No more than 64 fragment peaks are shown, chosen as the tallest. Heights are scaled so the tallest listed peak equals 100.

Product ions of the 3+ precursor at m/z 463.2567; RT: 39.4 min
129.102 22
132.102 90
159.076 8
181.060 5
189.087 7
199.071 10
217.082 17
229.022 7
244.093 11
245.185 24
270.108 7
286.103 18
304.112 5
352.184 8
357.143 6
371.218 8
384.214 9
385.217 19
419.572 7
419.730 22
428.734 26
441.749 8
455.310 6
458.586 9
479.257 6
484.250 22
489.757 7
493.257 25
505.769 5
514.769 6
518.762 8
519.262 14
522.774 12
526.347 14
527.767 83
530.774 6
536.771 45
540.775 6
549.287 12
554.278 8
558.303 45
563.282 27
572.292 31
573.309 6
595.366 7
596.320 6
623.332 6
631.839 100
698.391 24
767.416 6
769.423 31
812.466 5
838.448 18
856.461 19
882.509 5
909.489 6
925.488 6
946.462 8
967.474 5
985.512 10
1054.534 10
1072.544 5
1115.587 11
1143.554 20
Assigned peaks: 132.102 y1 +L | 245.185 y2 +L | 455.310 b4 | 526.347 b5 +A | 698.391 b7 +GD | 769.423 b8 +A | 385.217 b8 2+ | 856.461 b9 +S | 428.734 b9 2+ | 985.512 b10 +E | 493.257 b10 2+ | 1072.544 b11 +S | 536.771 b11 2+ | 1143.554 b12 +A | 572.292 b12 2+ | 838.448 b9-H2O | 419.730 b9-H2O 2+ | 484.250 b10-H2O 2+ | 1054.534 b11-H2O | 527.767 b11-H2O 2+ | 563.282 b12-H2O 2+ | 159.076 int(AS) | 189.087 int(SE-CO) | 199.071 int(SE-H2O) | 217.082 int(SE) | 244.093 int(AGD) | 286.103 int(SES-H2O) | 304.112 int(SES)
Peptide: KRAVAGDASESALL
Confidence: confident
Lower-ranked matches: none close
Elemental formula: C58H102N18O21 | Bonds covered: 9 of 13 | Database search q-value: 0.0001 | Taxon: Homo sapiens | Neutral mass: 1386.748 Da

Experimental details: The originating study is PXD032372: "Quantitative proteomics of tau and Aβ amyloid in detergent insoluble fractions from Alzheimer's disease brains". Organism: Homo sapiens. Conditions of this sample: material: frontal cortex; clinical group: Alzheimer's disease. Enzymatic digestion was performed using Lys-N. Acquisition details: instrument Orbitrap Eclipse, fragmentation HCD.